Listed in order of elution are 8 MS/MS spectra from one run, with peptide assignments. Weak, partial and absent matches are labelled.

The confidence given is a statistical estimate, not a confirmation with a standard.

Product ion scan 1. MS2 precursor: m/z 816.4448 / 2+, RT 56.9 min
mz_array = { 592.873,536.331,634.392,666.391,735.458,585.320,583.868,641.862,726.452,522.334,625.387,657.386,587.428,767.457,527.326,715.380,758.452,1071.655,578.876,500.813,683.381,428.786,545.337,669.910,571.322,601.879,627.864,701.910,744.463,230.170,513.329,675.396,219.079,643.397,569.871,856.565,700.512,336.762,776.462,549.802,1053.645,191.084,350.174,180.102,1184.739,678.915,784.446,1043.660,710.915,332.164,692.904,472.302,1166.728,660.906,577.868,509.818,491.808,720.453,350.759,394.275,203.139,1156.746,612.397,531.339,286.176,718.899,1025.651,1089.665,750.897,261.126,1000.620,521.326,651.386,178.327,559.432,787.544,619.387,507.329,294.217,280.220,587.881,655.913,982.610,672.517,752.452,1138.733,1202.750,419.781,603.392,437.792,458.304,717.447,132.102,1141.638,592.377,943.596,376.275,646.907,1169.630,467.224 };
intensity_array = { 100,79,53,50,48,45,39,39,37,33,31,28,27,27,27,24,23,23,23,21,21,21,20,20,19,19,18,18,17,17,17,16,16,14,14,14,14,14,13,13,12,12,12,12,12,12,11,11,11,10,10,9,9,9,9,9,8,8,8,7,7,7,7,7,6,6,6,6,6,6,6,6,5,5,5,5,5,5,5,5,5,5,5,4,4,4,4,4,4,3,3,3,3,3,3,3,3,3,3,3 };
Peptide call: [+229.1629]-K[+229.1629]ISS[+79.9663]SGALM[+15.9949]AL
Posterior probability: 85%
Next best: [+229.1629]-K[+229.1629]ISSS[+79.9663]GALM[+15.9949]AL 10%
The peaks do not settle the modification site.
Formula: C62[13C]8H125N14[15N]2O23PS | Intensity explained: 41% | Backbone bonds with an ion: 8 of 10 | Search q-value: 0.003 | Taxon: Mus musculus
Annotated peaks, taking the likeliest candidate: y1 at 132.102, y2 at 203.139, tag ion at 230.170, y3-CH4SO at 286.176, y3-H2O at 332.164, y3 at 350.174, b5-H3PO4++ at 472.302, b6-H3PO4++ at 500.813, b7-H3PO4++ at 536.331, b6++ at 549.802, a1 at 559.432, b7++ at 585.320, b1 at 587.428, b8-H3PO4++ at 592.873, b8++ at 641.862, b9-H3PO4++ at 666.391, a2 at 672.517, b2 at 700.512, b10-H3PO4++ at 701.910, b9++ at 715.380, b10++ at 750.897, precursor-H3PO4++ at 767.457, precursor-CH4SO++ at 784.446, b3 at 787.544, b4-H3PO4 at 856.565, b5-H3PO4 at 943.596, b6-H3PO4 at 1000.620, b7-H3PO4 at 1071.655, a7 at 1141.638, b7 at 1169.630, b8-H3PO4 at 1184.739

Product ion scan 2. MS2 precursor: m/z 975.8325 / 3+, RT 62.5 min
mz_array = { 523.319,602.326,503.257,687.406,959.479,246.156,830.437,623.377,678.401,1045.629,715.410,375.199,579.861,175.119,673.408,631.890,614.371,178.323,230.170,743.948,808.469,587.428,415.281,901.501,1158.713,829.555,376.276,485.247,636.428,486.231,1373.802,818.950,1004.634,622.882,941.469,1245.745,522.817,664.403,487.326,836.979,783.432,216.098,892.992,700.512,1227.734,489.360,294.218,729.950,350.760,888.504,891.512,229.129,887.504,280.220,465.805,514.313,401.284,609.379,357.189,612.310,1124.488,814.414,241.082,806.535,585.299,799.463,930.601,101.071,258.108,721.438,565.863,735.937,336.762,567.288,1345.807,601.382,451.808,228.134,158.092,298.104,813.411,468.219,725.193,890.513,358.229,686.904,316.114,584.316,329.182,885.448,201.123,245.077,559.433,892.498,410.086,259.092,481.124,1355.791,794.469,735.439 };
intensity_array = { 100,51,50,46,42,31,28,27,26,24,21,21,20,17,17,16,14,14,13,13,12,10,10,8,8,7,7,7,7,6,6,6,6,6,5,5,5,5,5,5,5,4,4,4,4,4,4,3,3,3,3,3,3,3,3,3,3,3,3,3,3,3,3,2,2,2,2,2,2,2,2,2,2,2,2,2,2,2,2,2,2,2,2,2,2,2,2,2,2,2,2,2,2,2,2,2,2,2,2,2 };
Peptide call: [+229.1629]-K[+229.1629]LETDLTQLQSEVEDAC[+45.9877]RDAR isolated at M+1
Posterior probability: 75%
Next best: another sequence or form 25%
Annotated peaks: immonium Q at 101.071, y1-NH3 at 158.092, y1 at 175.119, y2-NH3 at 229.129, tag ion at 230.170, y2 at 246.156, b1++ at 294.218, internal-EDA-H2O at 298.104, internal-EDA at 316.114, internal-LQS at 329.182, b2++ at 350.760, b3++ at 415.281, b4++ at 465.805, b5-H2O++ at 514.313, b5++ at 523.319, a1 at 559.433, b6++ at 579.861, b1 at 587.428, b2 at 700.512, b3 at 829.555, b4 at 930.601, b5 at 1045.629, b6 at 1158.713

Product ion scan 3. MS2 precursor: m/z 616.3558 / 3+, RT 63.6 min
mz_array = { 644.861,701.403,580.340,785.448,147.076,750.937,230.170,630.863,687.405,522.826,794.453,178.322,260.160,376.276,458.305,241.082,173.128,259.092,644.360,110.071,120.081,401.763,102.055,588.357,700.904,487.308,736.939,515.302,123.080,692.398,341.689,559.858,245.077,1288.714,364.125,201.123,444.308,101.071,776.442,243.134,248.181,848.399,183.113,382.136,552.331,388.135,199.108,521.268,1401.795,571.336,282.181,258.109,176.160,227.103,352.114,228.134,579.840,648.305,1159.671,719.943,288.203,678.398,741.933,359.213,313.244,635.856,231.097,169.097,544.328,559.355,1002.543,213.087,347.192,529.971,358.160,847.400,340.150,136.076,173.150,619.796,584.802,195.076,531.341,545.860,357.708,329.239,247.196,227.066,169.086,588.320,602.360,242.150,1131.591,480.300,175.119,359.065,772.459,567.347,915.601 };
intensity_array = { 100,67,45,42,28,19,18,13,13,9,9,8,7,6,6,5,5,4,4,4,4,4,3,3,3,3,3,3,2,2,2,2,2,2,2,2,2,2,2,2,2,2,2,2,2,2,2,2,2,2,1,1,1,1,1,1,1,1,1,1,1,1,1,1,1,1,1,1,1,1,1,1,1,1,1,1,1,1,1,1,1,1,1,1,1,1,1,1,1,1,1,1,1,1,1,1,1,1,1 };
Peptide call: [+229.1629]-SK[+229.1629]QLEDELVSLQ
Posterior probability: 99%
Formula: C75[13C]8H141N17[15N]2O27 | Intensity explained: 73% | Backbone bonds with an ion: 9 of 11 | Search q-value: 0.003 | Taxon: Mus musculus
Annotated peaks: immonium Q at 101.071, immonium E at 102.055, y1 at 147.076, internal-SL-CO at 173.128, internal-SL-H2O at 183.113, internal-SL at 201.123, internal-ED-H2O at 227.066, tag ion at 230.170, y2-H2O at 242.150, y2-NH3 at 243.134, internal-ED at 245.077, y2 at 260.160, internal-LED-H2O at 340.150, y3 at 347.192, internal-LED at 358.160, b3++ at 401.763, b4++ at 458.305, b5++ at 522.826, b6-H2O++ at 571.336, b6++ at 580.340, b7-H2O++ at 635.856, b7++ at 644.861, b8-H2O++ at 692.398, b8++ at 701.403, b9-H2O++ at 741.933, b9++ at 750.937, b10-H2O++ at 785.448, b10++ at 794.453, b4 at 915.601, b6 at 1159.671, b7 at 1288.714, b8 at 1401.795

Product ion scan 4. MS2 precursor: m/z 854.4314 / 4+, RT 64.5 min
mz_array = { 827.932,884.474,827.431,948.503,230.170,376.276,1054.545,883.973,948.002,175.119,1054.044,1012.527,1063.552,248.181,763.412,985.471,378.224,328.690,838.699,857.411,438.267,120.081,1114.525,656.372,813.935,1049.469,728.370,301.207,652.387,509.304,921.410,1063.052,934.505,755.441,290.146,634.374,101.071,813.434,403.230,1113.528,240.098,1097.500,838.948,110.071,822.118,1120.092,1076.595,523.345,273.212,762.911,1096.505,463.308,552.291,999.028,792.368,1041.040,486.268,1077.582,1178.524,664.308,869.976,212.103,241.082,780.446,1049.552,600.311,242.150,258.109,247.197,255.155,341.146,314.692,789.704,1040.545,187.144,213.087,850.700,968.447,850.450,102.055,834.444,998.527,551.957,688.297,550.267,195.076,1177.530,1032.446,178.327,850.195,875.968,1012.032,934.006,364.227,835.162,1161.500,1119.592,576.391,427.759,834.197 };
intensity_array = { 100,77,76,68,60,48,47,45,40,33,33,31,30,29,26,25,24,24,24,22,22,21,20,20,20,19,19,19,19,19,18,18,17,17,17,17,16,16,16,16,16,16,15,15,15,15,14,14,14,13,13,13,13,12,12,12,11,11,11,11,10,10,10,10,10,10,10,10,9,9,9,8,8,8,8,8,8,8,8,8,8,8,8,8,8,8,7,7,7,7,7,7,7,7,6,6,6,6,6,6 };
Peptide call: [+229.1629]-AHAFVVQQREEELQQ[+0.9840]TLQQEQNM[+15.9949]LDR
Posterior probability: 50%
Next best: [+229.1629]-AHAFVVQQREEELQ[+0.9840]QTLQQEQNM[+15.9949]LDR 30%; [+229.1629]-AHAFVVQQREEELQQTLQQEQNM[+15.9949]LDR isolated at M+1 10%
Taxon: Mus musculus
Annotated peaks, taking the likeliest candidate: immonium Q at 101.071, immonium E at 102.055, immonium H at 110.071, immonium F at 120.081, y1 at 175.119, tag ion at 230.170, b3++ at 255.155, a1 at 273.212, y2 at 290.146, b1 at 301.207, b4++ at 328.690, b5++ at 378.224, y3 at 403.230, b6++ at 427.759, b2 at 438.267, y4-CH4SO at 486.268, b3 at 509.304, y4 at 550.267, b12+++ at 551.957, b12+++ M+1 at 552.291, y5-CH4SO at 600.311, b4 at 656.372, y5 at 664.308, y6-CH4SO at 728.370, b5 at 755.441, b11++ at 762.911, y6 at 792.368, b12++ at 827.431, b12++ M+1 at 827.932, y7-CH4SO at 857.411, b13++ at 883.973, b13++ M+1 at 884.474, y7 at 921.410, b14++ at 948.002, b14++ M+1 at 948.503, y8-CH4SO at 985.471, b15++ at 1012.527, y8-NH3 at 1032.446, y8 at 1049.469, b16-H2O++ at 1054.044, b16-NH3++ at 1054.545, b16++ at 1063.052, b16++ M+1 at 1063.552, y9-CH4SO at 1113.528, y9-CH4SO M+1 at 1114.525, b17++ at 1119.592, b17++ M+1 at 1120.092, y9 at 1177.530

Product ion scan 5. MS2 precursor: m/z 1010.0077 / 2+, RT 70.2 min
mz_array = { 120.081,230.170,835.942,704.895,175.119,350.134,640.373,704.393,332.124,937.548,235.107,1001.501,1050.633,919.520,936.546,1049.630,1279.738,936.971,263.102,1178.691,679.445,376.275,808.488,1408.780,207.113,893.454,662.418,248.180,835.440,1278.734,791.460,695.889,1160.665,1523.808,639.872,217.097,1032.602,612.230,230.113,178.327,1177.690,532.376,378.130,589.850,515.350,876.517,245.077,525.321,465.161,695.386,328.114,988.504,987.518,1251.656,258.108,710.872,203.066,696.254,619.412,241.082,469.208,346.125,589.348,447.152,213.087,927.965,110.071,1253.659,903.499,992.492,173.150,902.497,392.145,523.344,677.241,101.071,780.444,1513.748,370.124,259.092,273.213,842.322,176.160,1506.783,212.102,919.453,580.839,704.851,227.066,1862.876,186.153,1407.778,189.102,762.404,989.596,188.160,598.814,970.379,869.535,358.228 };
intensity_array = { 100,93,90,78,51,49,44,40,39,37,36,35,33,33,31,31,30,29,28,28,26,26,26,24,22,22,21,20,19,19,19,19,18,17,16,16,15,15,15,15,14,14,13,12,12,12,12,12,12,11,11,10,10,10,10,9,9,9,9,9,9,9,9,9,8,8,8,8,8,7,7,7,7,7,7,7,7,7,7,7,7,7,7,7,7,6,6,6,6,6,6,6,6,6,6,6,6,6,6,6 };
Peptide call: [+229.1629]-QNAPM[+15.9949]T[+79.9663]LEEFRK[+229.1629] isolated at M+1
Posterior probability: 80%
Next best: [+229.1629]-QN[+0.9840]APM[+15.9949]T[+79.9663]LEEFRK[+229.1629] 15%
The extra dalton could be deamidation or an isotope peak.
Taxon: Mus musculus
Annotated peaks, taking the likeliest candidate: immonium Q at 101.071, immonium F at 120.081, tag ion at 230.170, b1 at 358.228, y1 at 376.275, y2-NH3 at 515.350, y2 at 532.376, y3-NH3 at 662.418, y3 at 679.445, y4-NH3 at 791.460, y4 at 808.488, y5-H2O at 919.520, y6-H2O at 1032.602

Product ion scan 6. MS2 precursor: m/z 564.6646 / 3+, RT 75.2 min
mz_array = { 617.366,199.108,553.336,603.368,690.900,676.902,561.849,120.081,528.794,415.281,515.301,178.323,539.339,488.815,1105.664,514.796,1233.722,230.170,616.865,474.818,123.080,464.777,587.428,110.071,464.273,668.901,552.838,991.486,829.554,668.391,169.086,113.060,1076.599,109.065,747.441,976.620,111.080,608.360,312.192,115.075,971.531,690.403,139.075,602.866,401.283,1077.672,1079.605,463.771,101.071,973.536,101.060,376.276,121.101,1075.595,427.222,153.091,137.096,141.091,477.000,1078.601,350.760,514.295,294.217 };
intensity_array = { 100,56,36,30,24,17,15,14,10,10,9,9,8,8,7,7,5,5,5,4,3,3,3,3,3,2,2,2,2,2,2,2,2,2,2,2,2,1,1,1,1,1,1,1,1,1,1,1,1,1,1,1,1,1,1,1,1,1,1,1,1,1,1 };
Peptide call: not identified

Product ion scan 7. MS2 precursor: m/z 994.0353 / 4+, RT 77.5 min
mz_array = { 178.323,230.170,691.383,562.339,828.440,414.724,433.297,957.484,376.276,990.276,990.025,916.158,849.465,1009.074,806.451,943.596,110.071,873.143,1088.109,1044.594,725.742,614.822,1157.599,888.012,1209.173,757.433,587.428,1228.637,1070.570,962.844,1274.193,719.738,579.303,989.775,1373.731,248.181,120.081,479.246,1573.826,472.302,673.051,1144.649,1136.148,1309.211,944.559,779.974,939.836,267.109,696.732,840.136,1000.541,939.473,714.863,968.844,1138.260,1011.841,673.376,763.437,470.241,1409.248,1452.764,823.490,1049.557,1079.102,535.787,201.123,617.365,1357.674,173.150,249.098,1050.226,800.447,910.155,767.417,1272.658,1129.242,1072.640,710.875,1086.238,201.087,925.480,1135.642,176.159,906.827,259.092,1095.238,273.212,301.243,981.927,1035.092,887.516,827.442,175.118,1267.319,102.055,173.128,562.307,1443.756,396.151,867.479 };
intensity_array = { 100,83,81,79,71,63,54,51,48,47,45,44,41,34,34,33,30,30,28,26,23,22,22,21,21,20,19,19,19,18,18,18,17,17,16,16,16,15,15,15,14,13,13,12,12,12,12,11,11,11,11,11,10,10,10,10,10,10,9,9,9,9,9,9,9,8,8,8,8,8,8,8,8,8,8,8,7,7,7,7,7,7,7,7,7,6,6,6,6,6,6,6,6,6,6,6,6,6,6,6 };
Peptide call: [+229.1629]-K[+229.1629]QIDQ[+0.9840]EK[+229.1629]SELQASLEEAEASLEHEEGK[+229.1629]
Posterior probability: 98%
Formula: C159[13C]16H286N38[15N]4O61 | Intensity explained: 56% | Backbone bonds with an ion: 18 of 26 | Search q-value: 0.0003 | Taxon: Mus musculus
Annotated peaks: immonium E at 102.055, immonium H at 110.071, internal-SL-CO at 173.128, internal-EA at 201.087, internal-SL at 201.123, tag ion at 230.170, internal-EH-H2O at 249.098, internal-Q[+0.9840]E at 259.092, internal-EH at 267.109, y1 at 376.276, internal-EHE at 396.151, y5++ at 414.724, y2 at 433.297, y6-H2O++ at 470.241, b4++ at 472.302, y6++ at 479.246, y7++ at 535.787, y3 at 562.339, y8++ at 579.303, b1 at 587.428, y9++ at 614.822, y4-H2O at 673.376, y4 at 691.383, y11++ at 714.863, b7++ at 779.974, b8++ at 823.490, y5 at 828.440, b9++ at 888.012, y6-H2O at 939.473, b4 at 943.596, b10++ at 944.559, y6 at 957.484, precursor-NH3++++ at 989.775, precursor-NH3++++ M+1 at 990.025, precursor-NH3++++ M+2 at 990.276, b12-H2O++ at 1035.092, y7 at 1070.570, b5 at 1072.640, b13-NH3++ at 1079.102, b14-NH3++ at 1135.642, b14-NH3++ M+1 at 1136.148, y8 at 1157.599, y9 at 1228.637, y10 at 1357.674, b20-NH3++ at 1443.756

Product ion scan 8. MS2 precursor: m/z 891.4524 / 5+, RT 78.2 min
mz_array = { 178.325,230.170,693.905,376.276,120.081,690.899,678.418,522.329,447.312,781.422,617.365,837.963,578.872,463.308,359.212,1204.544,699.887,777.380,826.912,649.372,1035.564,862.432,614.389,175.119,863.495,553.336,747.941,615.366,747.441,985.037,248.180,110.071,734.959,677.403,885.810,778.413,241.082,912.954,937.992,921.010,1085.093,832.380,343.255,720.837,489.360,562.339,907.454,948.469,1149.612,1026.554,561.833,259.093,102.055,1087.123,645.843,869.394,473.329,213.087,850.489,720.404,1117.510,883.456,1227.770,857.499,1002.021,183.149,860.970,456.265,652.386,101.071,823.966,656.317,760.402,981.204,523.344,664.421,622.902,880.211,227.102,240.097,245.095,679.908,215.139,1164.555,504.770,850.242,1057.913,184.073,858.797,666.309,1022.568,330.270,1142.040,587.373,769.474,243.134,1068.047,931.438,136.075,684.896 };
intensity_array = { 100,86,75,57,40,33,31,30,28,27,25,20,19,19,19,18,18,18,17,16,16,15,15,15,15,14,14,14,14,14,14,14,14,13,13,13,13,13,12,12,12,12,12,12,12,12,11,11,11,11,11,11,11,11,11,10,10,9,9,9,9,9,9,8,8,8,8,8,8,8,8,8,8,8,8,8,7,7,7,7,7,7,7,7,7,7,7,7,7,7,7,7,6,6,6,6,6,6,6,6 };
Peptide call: [+229.1629]-EPPVEFTK[+229.1629]PLEDQTVEEEATAVLEC[+45.9877]EVSREN[+0.9840]AK[+229.1629] isolated at M+2
Posterior probability: 90%
Formula: C184[13C]12H315N42[15N]3O67S2 | Intensity explained: 39% | Backbone bonds with an ion: 21 of 32 | Taxon: Mus musculus
Annotated peaks: immonium Q at 101.071, immonium E at 102.055, immonium F at 120.081, tag ion at 230.170, b1 at 359.212, y1 at 376.276, y2 at 447.312, b2 at 456.265, y3 at 562.339, b4 at 652.386, y9++ at 656.317, b8-H2O++ at 684.896, b8++ at 693.905, y10++ at 720.837, y11++ at 777.380, b5 at 781.422, y12++ at 826.912, y13++ at 862.432, b11++ at 863.495, y14++ at 912.954, b12++ at 921.010, y15++ at 948.469, b13++ at 985.037, b14-H2O++ at 1026.554, b14++ at 1035.564, b15++ at 1085.093, y18++ at 1142.040, b16++ at 1149.612

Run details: organism=Mus musculus. Recorded for this sample: strain: C57BL/6J; material: quadriceps muscle; extract: TiO2 phosphopeptide enrichment (acetyl-lysine flow-through); sex: male; mixed groups: young, aged, aged + Corylin, pooled reference. The enzyme used for digestion was trypsin. Analysis was carried out on Orbitrap Fusion Lumos.